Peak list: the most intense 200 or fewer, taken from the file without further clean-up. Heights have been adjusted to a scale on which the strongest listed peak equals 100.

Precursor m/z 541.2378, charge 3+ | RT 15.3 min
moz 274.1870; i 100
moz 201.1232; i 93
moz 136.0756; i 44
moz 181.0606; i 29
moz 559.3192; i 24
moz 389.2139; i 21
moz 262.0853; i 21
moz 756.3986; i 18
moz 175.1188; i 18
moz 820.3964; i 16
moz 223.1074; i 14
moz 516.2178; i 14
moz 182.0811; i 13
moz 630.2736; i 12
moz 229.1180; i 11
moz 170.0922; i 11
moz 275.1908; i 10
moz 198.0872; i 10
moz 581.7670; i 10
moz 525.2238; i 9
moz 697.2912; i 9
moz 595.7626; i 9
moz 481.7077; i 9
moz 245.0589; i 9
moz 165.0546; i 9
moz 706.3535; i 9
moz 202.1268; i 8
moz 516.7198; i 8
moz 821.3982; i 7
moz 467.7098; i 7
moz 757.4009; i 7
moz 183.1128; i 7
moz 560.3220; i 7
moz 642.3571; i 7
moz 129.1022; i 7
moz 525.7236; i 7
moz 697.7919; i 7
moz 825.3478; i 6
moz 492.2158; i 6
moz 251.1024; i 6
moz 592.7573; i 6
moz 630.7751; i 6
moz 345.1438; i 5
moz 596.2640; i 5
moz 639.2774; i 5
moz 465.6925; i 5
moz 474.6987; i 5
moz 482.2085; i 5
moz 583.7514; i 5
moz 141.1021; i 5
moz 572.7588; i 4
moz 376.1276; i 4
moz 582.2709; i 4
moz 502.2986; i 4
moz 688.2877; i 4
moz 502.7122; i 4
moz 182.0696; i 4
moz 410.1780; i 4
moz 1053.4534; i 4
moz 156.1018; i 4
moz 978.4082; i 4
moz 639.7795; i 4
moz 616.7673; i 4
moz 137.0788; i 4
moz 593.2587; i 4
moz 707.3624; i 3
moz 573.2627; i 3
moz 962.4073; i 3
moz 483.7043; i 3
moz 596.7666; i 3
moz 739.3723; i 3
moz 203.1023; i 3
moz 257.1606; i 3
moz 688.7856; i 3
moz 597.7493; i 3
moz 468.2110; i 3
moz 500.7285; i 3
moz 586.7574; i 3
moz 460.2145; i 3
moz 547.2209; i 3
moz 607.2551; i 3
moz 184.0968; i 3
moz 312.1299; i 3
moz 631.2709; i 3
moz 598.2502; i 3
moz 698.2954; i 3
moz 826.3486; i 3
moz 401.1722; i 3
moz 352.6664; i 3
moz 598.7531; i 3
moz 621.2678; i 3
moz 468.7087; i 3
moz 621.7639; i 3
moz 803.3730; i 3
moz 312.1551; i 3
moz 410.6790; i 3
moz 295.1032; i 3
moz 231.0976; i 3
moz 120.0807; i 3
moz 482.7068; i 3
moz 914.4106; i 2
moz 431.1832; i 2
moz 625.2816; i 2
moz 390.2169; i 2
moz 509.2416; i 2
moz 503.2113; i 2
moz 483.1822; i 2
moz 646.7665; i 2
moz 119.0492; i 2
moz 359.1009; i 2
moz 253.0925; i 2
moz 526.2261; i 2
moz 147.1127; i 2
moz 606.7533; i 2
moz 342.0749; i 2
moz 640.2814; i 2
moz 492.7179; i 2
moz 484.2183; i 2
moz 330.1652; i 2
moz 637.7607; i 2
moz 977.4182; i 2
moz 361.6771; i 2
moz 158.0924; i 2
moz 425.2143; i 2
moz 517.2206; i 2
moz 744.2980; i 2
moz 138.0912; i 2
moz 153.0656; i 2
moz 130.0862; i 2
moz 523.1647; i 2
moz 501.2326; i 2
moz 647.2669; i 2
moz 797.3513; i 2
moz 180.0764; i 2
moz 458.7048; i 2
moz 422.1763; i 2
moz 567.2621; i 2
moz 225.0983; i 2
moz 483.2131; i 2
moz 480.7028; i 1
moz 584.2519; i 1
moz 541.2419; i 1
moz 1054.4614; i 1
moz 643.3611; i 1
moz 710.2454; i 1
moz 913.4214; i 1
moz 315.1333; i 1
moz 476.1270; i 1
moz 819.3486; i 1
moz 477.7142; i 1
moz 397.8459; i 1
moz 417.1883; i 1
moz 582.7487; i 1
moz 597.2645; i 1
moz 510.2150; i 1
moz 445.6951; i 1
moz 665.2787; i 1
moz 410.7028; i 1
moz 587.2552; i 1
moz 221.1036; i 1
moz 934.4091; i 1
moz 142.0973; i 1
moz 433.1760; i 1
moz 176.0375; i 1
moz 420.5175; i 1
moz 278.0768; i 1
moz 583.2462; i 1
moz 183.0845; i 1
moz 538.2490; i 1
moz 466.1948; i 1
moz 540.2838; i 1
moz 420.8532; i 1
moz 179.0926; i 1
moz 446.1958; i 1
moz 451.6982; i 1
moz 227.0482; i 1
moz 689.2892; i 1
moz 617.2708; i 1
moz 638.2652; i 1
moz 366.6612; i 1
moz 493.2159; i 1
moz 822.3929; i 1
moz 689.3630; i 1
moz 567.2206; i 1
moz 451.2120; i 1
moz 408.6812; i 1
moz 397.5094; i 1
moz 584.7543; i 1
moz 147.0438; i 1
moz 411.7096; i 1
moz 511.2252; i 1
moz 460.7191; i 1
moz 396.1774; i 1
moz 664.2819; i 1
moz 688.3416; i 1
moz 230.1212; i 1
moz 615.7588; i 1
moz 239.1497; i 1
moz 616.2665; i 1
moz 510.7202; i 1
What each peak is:
182.0811: y1
345.1438: y2
646.7665: y10^2
697.2912: y11^2
229.1180: b2
330.1652: b3
1053.4534: b9
595.7626: b10^2
639.2774: b11^2
637.7607: y10-H2O^2
688.2877: y11-H2O^2
312.1551: b3-H2O
586.7574: b10-H2O^2
630.2736: b11-H2O^2
201.1232: a2
483.1822: TEHD internal
136.0756: immonium Y
137.0788: immonium Y isotope
183.0845: y1 isotope
202.1268: a2 isotope
230.1212: b2 isotope
587.2552: b10-H2O^2 isotope
596.2640: b10^2 isotope
596.7666: b10^2 2nd isotope
597.2645: b10^2 3rd isotope
630.7751: b11-H2O^2 isotope
631.2709: b11-H2O^2 2nd isotope
638.2652: y10-H2O^2 isotope
639.7795: b11^2 isotope
640.2814: b11^2 2nd isotope
647.2669: y10^2 isotope
688.7856: y11-H2O^2 isotope
689.2892: y11-H2O^2 2nd isotope
697.7919: y11^2 isotope
698.2954: y11^2 2nd isotope
1054.4614: b9 isotope
Possible identities:
1. DLTEHDRGEHSYY (90%)
Elemental formula: C69H96N20O26
Monoisotopic mass: 1620.6805 Da
Mass error: +6.8 ppm
Intensity explained: 28%
Cleavages seen: 6 of 12
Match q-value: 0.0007
Species: Aliivibrio salmonicida
Neutral mass: 1620.692 Da
Probable co-eluting peptide: NM[+15.9949]NM[+15.9949]GIDVR, charge 2, m/z 541.24; its peaks: y1 175.1188, b2 262.0853, y2 274.1870, b3 376.1276, y3 389.2139, y4 502.2986, b4 523.1647, y5 559.3192, y6 706.3535, y7 820.3964

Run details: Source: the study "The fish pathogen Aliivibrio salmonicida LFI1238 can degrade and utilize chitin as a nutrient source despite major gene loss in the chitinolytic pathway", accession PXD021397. The analysed material came from Aliivibrio salmonicida LFI1238. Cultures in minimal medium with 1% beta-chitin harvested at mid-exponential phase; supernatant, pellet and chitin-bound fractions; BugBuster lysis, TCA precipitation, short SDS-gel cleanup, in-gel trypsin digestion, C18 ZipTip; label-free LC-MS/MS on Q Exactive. Conditions of this sample: strain: LFI1238; medium: minimal medium with 1% beta-chitin as sole carbon source; time: mid-exponential phase. Digestion of the proteins employed trypsin. Precursors were fragmented using HCD; instrument: Q Exactive.